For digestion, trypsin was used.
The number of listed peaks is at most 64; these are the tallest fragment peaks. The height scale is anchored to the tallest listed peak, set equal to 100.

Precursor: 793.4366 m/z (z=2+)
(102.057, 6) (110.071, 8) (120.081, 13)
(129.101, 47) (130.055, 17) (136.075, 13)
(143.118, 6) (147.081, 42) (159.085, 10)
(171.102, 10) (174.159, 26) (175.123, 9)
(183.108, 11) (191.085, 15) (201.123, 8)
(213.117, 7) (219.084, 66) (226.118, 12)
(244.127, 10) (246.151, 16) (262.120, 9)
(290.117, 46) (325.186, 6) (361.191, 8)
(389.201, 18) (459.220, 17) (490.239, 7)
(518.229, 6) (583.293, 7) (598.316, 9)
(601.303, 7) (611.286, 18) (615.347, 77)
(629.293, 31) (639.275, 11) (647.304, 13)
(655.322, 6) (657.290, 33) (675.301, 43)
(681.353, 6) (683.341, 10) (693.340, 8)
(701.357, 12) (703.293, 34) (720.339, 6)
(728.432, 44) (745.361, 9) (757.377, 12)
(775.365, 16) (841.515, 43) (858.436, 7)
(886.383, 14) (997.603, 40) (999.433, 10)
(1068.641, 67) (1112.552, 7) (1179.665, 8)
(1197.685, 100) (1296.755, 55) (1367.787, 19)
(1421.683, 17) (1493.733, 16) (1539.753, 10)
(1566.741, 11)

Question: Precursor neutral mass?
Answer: Take the m/z, subtract 1.00728, multiply what remains by 2, and you get 1584.859 Da.

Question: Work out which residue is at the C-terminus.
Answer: R, arginine.

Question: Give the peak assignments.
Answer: Imm-E 102.057, a2 191.085, b3-CH4SO 226.118, a3 262.120, b3 290.117, b4-CH4SO 325.186, b5 518.229, y5-NH3 598.316, y5 615.347, b7-CH4SO 681.353, y6 728.432, b7 745.361, y7 841.515, b8 858.436, y8 997.603, y9 1068.641, y10-H2O 1179.665, y10 1197.685, y11 1296.755, y12 1367.787

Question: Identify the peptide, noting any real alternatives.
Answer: M[Oxidation]AAVEAK[Formyl]LLPETLR
Confidence in the match: fairly high

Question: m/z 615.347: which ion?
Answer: The ion y5 gives the peak at m/z 615.347; it corresponds to the last 5 residues (PETLR), charge 1+.

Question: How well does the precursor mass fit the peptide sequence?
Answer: The m/z should be 793.4345 in theory, so the error is +2.6 ppm.